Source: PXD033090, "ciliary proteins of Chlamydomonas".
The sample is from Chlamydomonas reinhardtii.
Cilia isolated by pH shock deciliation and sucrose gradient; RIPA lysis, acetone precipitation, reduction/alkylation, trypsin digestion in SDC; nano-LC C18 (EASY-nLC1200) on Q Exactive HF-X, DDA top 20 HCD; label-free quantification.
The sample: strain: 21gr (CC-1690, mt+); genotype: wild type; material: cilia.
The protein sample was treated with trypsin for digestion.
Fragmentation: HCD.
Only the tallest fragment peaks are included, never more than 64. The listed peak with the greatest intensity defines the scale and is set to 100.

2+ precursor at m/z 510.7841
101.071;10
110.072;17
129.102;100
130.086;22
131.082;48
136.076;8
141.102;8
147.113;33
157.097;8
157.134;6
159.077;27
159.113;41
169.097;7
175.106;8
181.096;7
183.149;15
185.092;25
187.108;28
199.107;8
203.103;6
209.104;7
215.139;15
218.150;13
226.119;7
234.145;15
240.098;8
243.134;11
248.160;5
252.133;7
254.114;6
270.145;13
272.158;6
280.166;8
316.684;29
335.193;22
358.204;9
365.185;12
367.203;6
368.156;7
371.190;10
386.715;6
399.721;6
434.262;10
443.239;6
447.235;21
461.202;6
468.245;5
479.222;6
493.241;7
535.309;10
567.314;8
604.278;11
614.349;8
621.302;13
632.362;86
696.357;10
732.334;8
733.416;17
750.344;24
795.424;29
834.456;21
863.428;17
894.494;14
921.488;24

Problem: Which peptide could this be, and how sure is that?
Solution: VSTTPTVSTK, 0.99

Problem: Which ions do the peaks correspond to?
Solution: y1-H2O = 129.102, y6 = 632.362, a2 = 159.113, y1 = 147.113, y6(2+) = 316.684, b2 = 187.108, y9 = 921.488, y3 = 335.193, y1-NH3 = 130.086, y8 = 834.456, y7 = 733.416, b3-H2O = 270.145, y4 = 434.262, b4-H2O = 371.190, y5 = 535.309, y7-H2O(2+) = 358.204, y6-H2O = 614.349, b2-H2O = 169.097, b5-H2O = 468.245, y2 = 248.160
Likely co-fragmented peptide: SALEQQMSK (2+, m/z 511.25): b2 = 159.077, y2 = 234.145, y3 = 365.185, y4 = 493.241, y5 = 621.302, y6 = 750.344, y7 = 863.428